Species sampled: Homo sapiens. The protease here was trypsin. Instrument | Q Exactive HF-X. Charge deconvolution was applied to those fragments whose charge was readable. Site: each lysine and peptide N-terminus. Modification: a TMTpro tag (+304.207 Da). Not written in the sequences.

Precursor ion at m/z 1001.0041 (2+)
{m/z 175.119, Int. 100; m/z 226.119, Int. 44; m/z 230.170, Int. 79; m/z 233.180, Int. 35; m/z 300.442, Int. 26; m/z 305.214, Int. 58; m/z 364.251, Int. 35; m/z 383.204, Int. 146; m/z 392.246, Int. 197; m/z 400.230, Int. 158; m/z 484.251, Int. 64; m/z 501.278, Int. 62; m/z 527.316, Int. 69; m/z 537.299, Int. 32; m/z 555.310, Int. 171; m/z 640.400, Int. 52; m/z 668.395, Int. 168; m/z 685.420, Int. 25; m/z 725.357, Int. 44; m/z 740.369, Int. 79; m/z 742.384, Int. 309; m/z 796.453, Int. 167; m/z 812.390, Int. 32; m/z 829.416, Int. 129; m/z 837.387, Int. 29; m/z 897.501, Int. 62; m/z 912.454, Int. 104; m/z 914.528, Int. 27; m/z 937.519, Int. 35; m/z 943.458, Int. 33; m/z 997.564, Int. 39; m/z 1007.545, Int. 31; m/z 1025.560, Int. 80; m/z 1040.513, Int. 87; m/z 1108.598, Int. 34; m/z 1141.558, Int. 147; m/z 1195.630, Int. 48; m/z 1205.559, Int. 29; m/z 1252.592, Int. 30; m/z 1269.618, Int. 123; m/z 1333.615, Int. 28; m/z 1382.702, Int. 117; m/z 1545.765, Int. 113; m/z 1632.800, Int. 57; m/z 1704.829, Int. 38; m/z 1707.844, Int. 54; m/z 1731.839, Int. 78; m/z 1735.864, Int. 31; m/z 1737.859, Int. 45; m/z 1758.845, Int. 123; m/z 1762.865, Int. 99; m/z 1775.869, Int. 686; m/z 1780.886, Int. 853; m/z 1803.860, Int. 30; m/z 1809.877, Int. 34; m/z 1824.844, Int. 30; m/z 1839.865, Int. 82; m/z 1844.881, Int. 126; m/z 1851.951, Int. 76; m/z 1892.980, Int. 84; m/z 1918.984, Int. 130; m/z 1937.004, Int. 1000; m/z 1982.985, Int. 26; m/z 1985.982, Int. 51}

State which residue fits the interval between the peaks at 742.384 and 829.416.
The difference is 87.032, which corresponds to serine (S), residue mass 87.032.

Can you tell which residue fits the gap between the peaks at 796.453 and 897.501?
Gap 101.048: threonine (T), residue mass 101.048.

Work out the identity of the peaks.
- y1, 175.119
- tag ion, 305.214
- a1, 364.251
- y3-17, 383.204
- b1, 392.246
- y3, 400.230
- y4-17, 484.251
- y4, 501.278
- a2, 527.316
- b2-18, 537.299
- b2, 555.310
- a3, 640.400
- b3, 668.395
- y7-17, 725.357
- y7, 742.384
- b4, 796.453
- y8-17, 812.390
- y8, 829.416
- b5, 897.501
- y9-64, 912.454
- a6, 997.564
- b6-18, 1007.545
- b6, 1025.560
- y10-64, 1040.513
- b7-64, 1108.598
- y11-64, 1141.558
- b8-64, 1195.630
- y11, 1205.559
- y12-64, 1269.618
- y12, 1333.615
- y13-64, 1382.702
- y14-64, 1545.765
- b14-17, 1809.877

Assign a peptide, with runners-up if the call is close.
SYLQTQM(ox)SPGSTPQR (prob. 0.99)

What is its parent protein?
Peroxisomal acyl-coenzyme A oxidase 2 (ACOX2, Q99424), residues 454 to 468.

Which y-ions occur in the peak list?
y1, y3, y4, y7, y8, y11 and y12.

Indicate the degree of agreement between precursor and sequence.
m/z (calc) = 1001.0052; error = -1.1 ppm.